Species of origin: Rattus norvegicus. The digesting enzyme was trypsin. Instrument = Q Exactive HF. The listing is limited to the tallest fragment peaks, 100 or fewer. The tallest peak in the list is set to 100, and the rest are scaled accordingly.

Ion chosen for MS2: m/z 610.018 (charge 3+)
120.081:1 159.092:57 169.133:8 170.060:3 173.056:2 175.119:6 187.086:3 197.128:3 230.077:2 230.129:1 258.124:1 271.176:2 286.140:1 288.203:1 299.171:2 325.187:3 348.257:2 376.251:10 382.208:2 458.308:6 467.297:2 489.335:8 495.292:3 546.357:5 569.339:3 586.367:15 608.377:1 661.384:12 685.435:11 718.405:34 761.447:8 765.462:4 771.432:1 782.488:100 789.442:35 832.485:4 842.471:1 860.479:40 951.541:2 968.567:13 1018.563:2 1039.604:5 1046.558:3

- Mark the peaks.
  - 175.119: y1
- 288.203: y2
- 458.308: y4
- 586.367: y5
- 685.435: y6
- 782.488: y7
- 968.567: y8
- 1039.604: y9
- 376.251: b1
- 489.335: b2
- 546.357: b3
- 661.384: b4
- 718.405: b5
- 789.442: b6
- 860.479: b7
- 1046.558: b8
- 271.176: y2-NH3
- 569.339: y5-NH3
- 765.462: y7-NH3
- 951.541: y8-NH3
- 771.432: b6-H2O
- 842.471: b7-H2O
- 348.257: a1
- 761.447: a6
- 832.485: a7
- 1018.563: a8
- 169.133: internal-PV-CO
- 173.056: internal-GD
- 197.128: internal-PV
- 230.077: internal-GDG
- 230.129: internal-AW-CO
- 258.124: internal-AW
- 286.140: internal-LGD
- 299.171: internal-QGL
- 325.187: internal-PVQ
- 382.208: internal-PVQG
- 495.292: internal-PVQGL
- 608.377: internal-PVQGLI
- 159.092: imm W

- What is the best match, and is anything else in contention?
  [TMTpro]-ALGDGAAWPVQGLIR (99%)

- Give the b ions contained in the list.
  b1, b2, b3, b4, b5, b6, b7 and b8.

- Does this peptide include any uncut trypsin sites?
  It has none.